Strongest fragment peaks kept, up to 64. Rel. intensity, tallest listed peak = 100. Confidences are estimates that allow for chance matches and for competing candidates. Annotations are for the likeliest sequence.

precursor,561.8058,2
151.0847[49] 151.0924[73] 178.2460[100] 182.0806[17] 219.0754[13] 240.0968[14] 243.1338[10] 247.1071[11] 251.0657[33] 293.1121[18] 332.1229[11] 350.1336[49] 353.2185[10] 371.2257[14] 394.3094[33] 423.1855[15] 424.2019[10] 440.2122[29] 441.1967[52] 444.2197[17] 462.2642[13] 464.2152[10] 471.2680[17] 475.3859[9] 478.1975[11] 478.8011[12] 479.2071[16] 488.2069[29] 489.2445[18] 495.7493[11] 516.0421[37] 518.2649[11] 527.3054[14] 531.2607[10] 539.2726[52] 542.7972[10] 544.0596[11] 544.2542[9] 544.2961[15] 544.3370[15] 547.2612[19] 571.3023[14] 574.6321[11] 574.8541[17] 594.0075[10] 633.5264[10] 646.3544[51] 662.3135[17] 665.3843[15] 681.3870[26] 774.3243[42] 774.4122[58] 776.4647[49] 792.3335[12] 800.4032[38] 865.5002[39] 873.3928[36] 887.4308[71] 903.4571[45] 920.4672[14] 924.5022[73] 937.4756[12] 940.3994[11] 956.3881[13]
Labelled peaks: 182.0806 y1, 424.2019 y3, 665.3843 y5, 865.5002 y7, 571.3023 b5, 471.2680 b8^2, 293.1121 y2-18, 240.0968 b2-18, 440.2122 b4-18, 441.1967 b4-17, 681.3870 b6-18, 924.5022 b8-17, 462.2642 b8-18^2, 353.2185 KLE-18 internal, 371.2257 KLE internal
Peptide: QESLIKLEY (99%)
Modifications: none
Molecular formula: C51H83N11O17
Calculated mass: 1121.5968 Da
Precursor mass error: +0.2 ppm
Matched intensity: 22%
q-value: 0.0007
Species: Homo sapiens
Measured neutral mass: 1121.597 Da
Order not shown by the fragments: Q1-E2, S3-L4, L7-E8

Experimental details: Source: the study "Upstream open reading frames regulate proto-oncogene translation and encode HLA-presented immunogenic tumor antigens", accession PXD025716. Species sampled: Homo sapiens. Sample conditions: material: CD34-enriched hematopoietic progenitor cells from mobilized blood; clinical group: benign (no hematological malignancy); extract: HLA class I peptides (W6/32 immunoaffinity); method: nano-LC-MS/MS, Orbitrap Fusion Lumos, CID, positive. The samples were not digested with a protease. Fragment ions were generated by CID.